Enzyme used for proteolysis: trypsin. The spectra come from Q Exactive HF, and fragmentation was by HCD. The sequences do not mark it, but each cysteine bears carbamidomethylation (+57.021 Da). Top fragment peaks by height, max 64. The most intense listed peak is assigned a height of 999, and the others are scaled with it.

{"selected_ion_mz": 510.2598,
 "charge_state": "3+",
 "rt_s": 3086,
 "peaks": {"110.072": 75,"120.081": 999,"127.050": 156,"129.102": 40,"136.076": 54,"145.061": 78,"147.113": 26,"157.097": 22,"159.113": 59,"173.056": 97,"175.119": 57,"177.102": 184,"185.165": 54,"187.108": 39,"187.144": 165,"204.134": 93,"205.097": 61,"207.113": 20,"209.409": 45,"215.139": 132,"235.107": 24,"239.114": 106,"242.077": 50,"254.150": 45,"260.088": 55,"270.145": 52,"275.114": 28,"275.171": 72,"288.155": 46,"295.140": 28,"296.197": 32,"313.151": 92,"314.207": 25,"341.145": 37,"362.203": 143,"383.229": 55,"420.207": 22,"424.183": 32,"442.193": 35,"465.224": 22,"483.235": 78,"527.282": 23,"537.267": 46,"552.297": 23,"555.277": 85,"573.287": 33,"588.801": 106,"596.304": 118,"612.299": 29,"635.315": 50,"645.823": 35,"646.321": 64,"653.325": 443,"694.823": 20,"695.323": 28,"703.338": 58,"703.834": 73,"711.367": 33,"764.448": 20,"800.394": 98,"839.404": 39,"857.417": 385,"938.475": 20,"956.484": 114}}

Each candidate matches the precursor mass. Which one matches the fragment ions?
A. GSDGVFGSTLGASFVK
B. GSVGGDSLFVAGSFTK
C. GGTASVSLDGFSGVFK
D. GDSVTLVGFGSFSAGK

Answer: D (GDSVTLVGFGSFSAGK). Matched b and y ions: 3 for A, 3 for B, 1 for C and 12 for D.

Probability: 99%
Assigned peaks:
* 147.11 = y1
* 204.13 = y2
* 275.17 = y3
* 362.20 = y4
* 596.30 = y6
* 653.33 = y7
* 800.39 = y8
* 857.42 = y9
* 956.48 = y10
* 173.06 = b2
* 260.09 = b3
* 573.29 = b6
* 129.10 = y1-H2O
* 187.11 = y2-NH3
* 635.32 = y7-H2O
* 839.40 = y9-H2O
* 420.21 = y9-H2O 2+
* 938.48 = y10-H2O
* 242.08 = b3-H2O
* 341.15 = b4-H2O
* 442.19 = b5-H2O
* 555.28 = b6-H2O
* 711.37 = b8-H2O
* 145.06 = a2
* 157.10 = int. VG
* 177.10 = int. GF-CO
* 187.14 = int. TL-CO
* 205.10 = int. GF
* 207.11 = int. SF-CO
* 215.14 = int. TL
* 235.11 = int. SF
* 270.15 = int. SVT-H2O
* 288.16 = int. SVT
* 296.20 = int. VTL-H2O
* 314.21 = int. VTL
* 120.08 = immonium F